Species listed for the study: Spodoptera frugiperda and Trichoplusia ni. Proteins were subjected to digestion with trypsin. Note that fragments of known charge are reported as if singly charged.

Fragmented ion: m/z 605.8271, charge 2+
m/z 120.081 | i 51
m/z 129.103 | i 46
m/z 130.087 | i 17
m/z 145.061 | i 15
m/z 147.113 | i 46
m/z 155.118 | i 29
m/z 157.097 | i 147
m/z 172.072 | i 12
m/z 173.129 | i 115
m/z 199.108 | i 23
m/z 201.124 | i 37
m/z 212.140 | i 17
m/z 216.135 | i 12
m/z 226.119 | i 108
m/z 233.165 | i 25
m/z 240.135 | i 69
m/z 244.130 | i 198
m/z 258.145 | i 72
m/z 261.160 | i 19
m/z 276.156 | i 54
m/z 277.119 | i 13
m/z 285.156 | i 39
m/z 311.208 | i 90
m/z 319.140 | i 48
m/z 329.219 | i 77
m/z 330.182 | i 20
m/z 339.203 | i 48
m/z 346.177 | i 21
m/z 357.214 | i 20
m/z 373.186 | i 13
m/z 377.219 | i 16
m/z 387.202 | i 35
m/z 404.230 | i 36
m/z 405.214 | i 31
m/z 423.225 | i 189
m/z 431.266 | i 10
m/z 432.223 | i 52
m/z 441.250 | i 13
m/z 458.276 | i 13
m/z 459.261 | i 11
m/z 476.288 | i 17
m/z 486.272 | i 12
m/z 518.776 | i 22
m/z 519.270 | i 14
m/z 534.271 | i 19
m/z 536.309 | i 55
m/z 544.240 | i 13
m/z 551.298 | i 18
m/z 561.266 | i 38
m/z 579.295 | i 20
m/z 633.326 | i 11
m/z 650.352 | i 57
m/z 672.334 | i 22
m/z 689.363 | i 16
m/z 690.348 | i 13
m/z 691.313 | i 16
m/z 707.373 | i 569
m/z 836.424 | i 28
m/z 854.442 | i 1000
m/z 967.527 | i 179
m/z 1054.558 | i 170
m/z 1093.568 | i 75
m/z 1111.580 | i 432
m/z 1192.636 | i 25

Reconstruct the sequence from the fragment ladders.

For precursor m/z 605.8271 and charge 2+: neutral mass 1209.640 Da.

Beginning at water plus a proton (19.018), read the y ions from the C-terminus:
y1 147.113: +128.095 = K
y2 276.156: +129.043 = E
y3 423.225: +147.069 = F
y4 536.309: +113.084 = L/I
y5 650.352: +114.043 = N
y6 707.373: +57.021 = G
y7 854.442: +147.069 = F
y8 967.527: +113.085 = L/I
y9 1054.558: +87.031 = S
y10 1111.580: +57.022 = G
Remaining mass between the last y ion and MH+: 99.07 = V

In the b series, reading runs from the N-terminus and begins at a proton (1.007):
b ion 157.097: +156.090 = perhaps R, or G + V (order unknown)
b ion 244.130: +87.033 = S
b ion 357.214: +113.084 = L/I

VGSLFGNIFEK is the matched peptide, and its calculated mass is 1209.639 Da. The mass differences alone cannot distinguish L from I.

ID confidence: 99%
Annotated peaks:
120.081 → imm. F
129.103 → a2
130.087 → y1-NH3
145.061 → internal GS
147.113 → y1
157.097 → b2
172.072 → internal GN
173.129 → internal SL-CO
201.124 → internal SL
216.135 → a3
226.119 → b3-H2O
233.165 → internal LF-CO
244.130 → b3
258.145 → y2-H2O
261.160 → internal LF
276.156 → y2
277.119 → internal FE
285.156 → internal GNI
319.140 → internal FGN
329.219 → a4
339.203 → b4-H2O
357.214 → b4
405.214 → y3-H2O
423.225 → y3
432.223 → internal LFGN
486.272 → b5-H2O
518.776 → y9-H2O^2
519.270 → y9-NH3^2
536.309 → y4
633.326 → y5-NH3
650.352 → y5
689.363 → y6-H2O
690.348 → y6-NH3
707.373 → y6
836.424 → y7-H2O
854.442 → y7
967.527 → y8
1054.558 → y9
1093.568 → y10-H2O
1111.580 → y10